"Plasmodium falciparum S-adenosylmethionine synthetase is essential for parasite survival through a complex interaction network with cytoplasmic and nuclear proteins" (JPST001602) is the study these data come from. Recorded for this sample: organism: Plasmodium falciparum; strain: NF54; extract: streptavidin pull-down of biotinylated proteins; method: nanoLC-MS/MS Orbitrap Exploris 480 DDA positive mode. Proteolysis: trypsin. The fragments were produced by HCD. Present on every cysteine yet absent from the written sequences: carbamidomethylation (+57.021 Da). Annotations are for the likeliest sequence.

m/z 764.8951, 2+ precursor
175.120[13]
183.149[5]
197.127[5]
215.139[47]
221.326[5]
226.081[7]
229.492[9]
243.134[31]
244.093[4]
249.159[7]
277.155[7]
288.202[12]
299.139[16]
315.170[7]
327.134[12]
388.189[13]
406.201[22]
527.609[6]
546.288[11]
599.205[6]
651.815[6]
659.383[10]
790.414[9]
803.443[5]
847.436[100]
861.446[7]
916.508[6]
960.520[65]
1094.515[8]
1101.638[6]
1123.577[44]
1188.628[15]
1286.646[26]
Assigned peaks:
mz,ion
175.120,y(1) +R
288.202,y(2) +L
546.288,y(4) +EE
790.414,y(6) +MI
847.436,y(7) +G
960.520,y(8) +L
1123.577,y(9) +Y
1286.646,y(10) +Y
243.134,b(2) +EL
406.201,b(3) +Y
388.189,b(3)-18
1094.515,b(9)-18
215.139,a(2)
249.159,internal LY-28
277.155,internal LY
299.139,internal YY-28
327.134,internal YY
Rank 1: ELYYLGMIEELR (confidence 0.99)
Monoisotopic mass: 1527.7643 Da; Precursor mass error: +7.4 ppm; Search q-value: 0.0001